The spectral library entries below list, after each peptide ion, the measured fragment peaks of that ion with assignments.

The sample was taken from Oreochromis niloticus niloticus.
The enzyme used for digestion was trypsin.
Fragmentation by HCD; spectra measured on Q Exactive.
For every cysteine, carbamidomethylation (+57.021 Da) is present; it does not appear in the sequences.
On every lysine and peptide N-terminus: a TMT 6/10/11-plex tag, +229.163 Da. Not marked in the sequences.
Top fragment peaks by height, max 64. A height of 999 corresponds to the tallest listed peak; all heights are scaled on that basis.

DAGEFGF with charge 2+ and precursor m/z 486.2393
806.389[34] = b6
749.368[50] = b5
721.372[45] = a5
602.300[300] = b4
601.396[18]
601.295[16]
574.305[130] = a4
571.365[22]
489.361[40]
475.257[26]
473.257[108] = b3
459.314[24]
416.235[39] = b2
388.240[18] = a2
386.261[22]
376.276[56]
345.198[50] = b1
344.214[14]
255.154[117]
248.181[15]
230.171[98] = tag ion
223.108[128] = y2
205.097[42] = y2-H2O
182.081[15]
177.103[114]
166.087[369] = y1
136.076[76]
120.081[999] = F immonium
110.072[38]
103.055[39]
102.056[34] = E immonium
Conf.: 99%